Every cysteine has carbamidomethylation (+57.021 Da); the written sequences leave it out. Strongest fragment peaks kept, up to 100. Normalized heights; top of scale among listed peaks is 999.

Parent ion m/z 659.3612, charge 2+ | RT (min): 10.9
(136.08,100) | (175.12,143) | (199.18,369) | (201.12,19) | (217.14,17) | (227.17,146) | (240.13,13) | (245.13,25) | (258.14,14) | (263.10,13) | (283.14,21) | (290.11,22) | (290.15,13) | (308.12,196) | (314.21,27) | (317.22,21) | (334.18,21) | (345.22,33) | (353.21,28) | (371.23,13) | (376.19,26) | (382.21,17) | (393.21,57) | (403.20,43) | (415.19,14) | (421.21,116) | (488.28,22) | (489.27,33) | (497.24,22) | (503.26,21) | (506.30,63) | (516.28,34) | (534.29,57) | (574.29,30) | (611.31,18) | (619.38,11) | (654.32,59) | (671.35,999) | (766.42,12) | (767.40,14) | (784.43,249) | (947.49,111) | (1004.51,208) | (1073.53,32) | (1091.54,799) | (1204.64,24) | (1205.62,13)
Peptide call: LLSGYLPANVDR
Probability correct: 0.99
Mods: none; Elemental formula: C59H96N16O18; Monoisotopic mass: 1316.7089 Da; Precursor error: -0.8 ppm; Matched intensity: 91%; Bond coverage: 9 of 11; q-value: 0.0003; Observed mass: 1316.708 Da
Assignments:
136.08 Imm-Y
175.12 y1
199.18 a2
201.12 int LS
227.17 b2
240.13 int LSG-H2O
258.14 int LSG
283.14 int PAN
290.11 int SGY-H2O
290.15 y2
308.12 int SGY
314.21 b3
334.18 int GYL
353.21 b4-H2O
371.23 b4
382.21 int PANV
421.21 int LSGY
497.24 int PANVD
503.26 y4
506.30 a5
516.28 b5-H2O
534.29 b5
574.29 y5
654.32 y6-NH3
671.35 y6
766.42 y7-H2O
767.40 y7-NH3
784.43 y7
947.49 y8
1004.51 y9
1073.53 y10-H2O
1091.54 y10

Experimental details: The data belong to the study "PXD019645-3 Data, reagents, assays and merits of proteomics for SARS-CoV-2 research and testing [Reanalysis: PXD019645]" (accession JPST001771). The digestion used trypsin. Acquisition instrument: Orbitrap Fusion Lumos.